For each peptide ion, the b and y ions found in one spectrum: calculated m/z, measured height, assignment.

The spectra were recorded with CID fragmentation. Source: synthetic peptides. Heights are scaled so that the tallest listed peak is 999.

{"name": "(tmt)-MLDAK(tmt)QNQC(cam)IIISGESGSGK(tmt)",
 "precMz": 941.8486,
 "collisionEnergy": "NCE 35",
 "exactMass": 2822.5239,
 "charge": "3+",
 "peaks": {"361.211": [50, "b1"], "376.276": [90, "y1"], "433.297": [70, "y2"], "474.295": [40, "b2"], "509.312": [30, "b5^2"], "520.329": [50, "y3"], "573.341": [40, "b6^2"], "577.351": [110, "y4"], "582.327": [10, "y10^2"], "589.322": [350, "b3"], "630.363": [80, "b7^2"], "638.869": [30, "y11^2"], "660.359": [20, "b4"], "664.383": [559, "y5"], "694.392": [150, "b8^2"], "718.884": [20, "y12^2"], "774.407": [589, "b9^2"], "782.914": [20, "y13^2"], "793.425": [110, "y6"], "830.949": [789, "b10^2"], "850.447": [300, "y7"], "887.491": [999, "b11^2"], "944.033": [30, "b12^2"], "987.549": [180, "b13^2"], "1016.060": [30, "b14^2"], "1017.617": [30, "b5"], "1050.563": [380, "y9"], "1080.582": [190, "b15^2"], "1082.594": [20, "y16^2"], "1118.112": [390, "y17^2"], "1124.098": [100, "b16^2"], "1145.675": [50, "b6"], "1152.608": [40, "b17^2"], "1163.647": [200, "y10"], "1175.625": [60, "y18^2"], "1196.124": [40, "b18^2"], "1224.635": [30, "b19^2"], "1232.167": [30, "y19^2"], "1259.718": [20, "b7"], "1276.731": [50, "y11"], "1387.777": [20, "b8"], "1436.762": [30, "y12"], "1564.820": [10, "y13"], "1660.891": [10, "b10"], "1678.863": [10, "y14"], "1773.976": [10, "b11"]}}

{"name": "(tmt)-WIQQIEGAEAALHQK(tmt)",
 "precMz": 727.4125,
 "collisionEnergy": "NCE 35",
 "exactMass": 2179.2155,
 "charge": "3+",
 "peaks": {"321.200": [220, "y3^2"], "376.276": [350, "y1"], "377.742": [100, "y4^2"], "413.261": [60, "y5^2"], "416.250": [90, "b1"], "448.779": [130, "y6^2"], "504.334": [739, "y2"], "513.301": [50, "y7^2"], "529.334": [170, "b2"], "548.819": [20, "y8^2"], "577.330": [160, "y9^2"], "641.393": [999, "y3"], "657.392": [200, "b3"], "698.393": [50, "y11^2"], "754.477": [310, "y4"], "762.423": [20, "y12^2"], "785.451": [400, "b4"], "825.514": [260, "y5"], "826.452": [110, "y13^2"], "838.952": [230, "b13^2"], "882.994": [120, "y14^2"], "896.552": [160, "y6"], "898.535": [340, "b5"], "902.981": [320, "b14^2"], "1025.594": [70, "y7"], "1027.577": [310, "b6"], "1084.599": [100, "b7"], "1096.631": [20, "y8"], "1153.653": [60, "y9"], "1155.636": [90, "b8"], "1282.695": [40, "y10"], "1284.679": [90, "b9"], "1355.716": [60, "b10"], "1426.753": [110, "b11"], "1539.837": [150, "b12"]}}

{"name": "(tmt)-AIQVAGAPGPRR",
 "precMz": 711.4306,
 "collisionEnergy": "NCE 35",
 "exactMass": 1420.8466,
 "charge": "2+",
 "peaks": {"301.207": [210, "b1"], "391.225": [20, "y8^2"], "414.291": [190, "b2"], "428.273": [10, "y3"], "485.294": [20, "y4"], "504.789": [60, "y10^2"], "542.350": [340, "b3"], "561.331": [40, "y11^2"], "582.347": [190, "y5"], "624.375": [669, "b11^2"], "641.418": [310, "b4"], "653.384": [50, "y6"], "712.456": [20, "b5"], "769.477": [240, "b6"], "781.443": [120, "y8"], "840.514": [619, "b7"], "880.511": [60, "y9"], "937.567": [10, "b8"], "994.588": [60, "b9"], "1008.570": [80, "y10"], "1091.641": [20, "b10"], "1121.654": [50, "y11"], "1247.742": [999, "b11"]}}